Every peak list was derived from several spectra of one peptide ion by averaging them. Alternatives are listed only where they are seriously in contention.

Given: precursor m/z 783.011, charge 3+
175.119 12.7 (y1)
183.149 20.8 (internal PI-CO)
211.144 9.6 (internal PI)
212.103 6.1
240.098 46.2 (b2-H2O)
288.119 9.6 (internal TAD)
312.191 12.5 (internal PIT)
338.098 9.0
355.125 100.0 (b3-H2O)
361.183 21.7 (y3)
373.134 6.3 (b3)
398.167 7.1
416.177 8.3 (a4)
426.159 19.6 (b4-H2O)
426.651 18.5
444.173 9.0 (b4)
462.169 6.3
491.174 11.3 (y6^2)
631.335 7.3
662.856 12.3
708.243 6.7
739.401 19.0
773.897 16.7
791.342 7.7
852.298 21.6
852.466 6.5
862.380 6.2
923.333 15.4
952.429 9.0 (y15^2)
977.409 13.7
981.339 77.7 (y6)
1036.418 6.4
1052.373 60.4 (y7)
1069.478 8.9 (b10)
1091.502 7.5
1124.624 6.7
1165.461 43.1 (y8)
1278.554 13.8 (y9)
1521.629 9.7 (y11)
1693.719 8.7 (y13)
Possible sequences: {"EQDAPITADQLLAPC[Glutathione]DGER": "confident, 99%"}
Bond coverage: 10 of 18 | From protein: Malate synthase A (aceB, P08997) | Protein positions: 395-413 | Order not shown by the fragments: E1-D3, P5-I6, T7-A8, D9-Q10, P14-D16, G17-E18

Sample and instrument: This sample is of Escherichia coli origin. For these spectra the fragmentation method was HCD.